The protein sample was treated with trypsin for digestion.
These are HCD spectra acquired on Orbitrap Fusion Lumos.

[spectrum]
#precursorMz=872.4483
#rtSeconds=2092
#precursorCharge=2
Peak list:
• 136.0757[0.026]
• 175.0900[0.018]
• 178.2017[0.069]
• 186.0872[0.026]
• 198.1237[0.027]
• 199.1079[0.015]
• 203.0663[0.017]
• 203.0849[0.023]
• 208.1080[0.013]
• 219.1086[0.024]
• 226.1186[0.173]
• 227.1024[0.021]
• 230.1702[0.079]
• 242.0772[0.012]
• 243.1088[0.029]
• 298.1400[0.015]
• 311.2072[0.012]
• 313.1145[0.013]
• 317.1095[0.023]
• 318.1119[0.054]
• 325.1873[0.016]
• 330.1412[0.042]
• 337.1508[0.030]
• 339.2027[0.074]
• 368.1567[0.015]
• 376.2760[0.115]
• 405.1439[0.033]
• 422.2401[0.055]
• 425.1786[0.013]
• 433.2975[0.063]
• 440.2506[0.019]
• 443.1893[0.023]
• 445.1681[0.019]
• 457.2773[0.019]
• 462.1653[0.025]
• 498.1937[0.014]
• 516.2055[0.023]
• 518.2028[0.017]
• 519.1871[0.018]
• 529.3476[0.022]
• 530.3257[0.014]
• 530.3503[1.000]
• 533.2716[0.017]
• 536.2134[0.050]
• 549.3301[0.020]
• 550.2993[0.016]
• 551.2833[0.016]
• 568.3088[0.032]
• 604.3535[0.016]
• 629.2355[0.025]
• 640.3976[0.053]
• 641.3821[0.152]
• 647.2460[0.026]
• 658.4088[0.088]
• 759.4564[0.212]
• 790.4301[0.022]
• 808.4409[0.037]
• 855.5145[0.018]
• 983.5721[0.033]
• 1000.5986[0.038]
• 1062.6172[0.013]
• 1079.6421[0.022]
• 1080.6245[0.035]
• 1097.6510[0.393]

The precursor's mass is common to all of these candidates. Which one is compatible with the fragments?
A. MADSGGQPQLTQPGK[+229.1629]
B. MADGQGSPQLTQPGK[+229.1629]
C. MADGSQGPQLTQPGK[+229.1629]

Answer: A, MADSGGQPQLTQPGK[+229.1629].

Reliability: 99%
Identified fragments: 175.0900 [a2] | 186.0872 [internal GQ] | 198.1237 [internal QP-28] | 203.0663 [internal DS] | 203.0849 [b2] | 226.1186 [internal QP] | 230.1702 [whole tag] | 243.1088 [internal GGQ] | 317.1095 [internal DSGG] | 318.1119 [b3] | 330.1412 [internal SGGQ] | 339.2027 [internal PQL] | 376.2760 [y1] | 405.1439 [b4] | 433.2975 [y2] | 440.2506 [internal PQLT] | 462.1653 [b5] | 519.1871 [b6] | 530.3503 [y3] | 549.3301 [y8^2] | 568.3088 [internal PQLTQ] | 604.3535 [y9-18^2] | 629.2355 [b7-18] | 640.3976 [y4-18] | 641.3821 [y4-17] | 647.2460 [b7] | 658.4088 [y4] | 759.4564 [y5] | 855.5145 [y6-17] | 983.5721 [y7-17] | 1000.5986 [y7] | 1079.6421 [y8-18] | 1080.6245 [y8-17] | 1097.6510 [y8]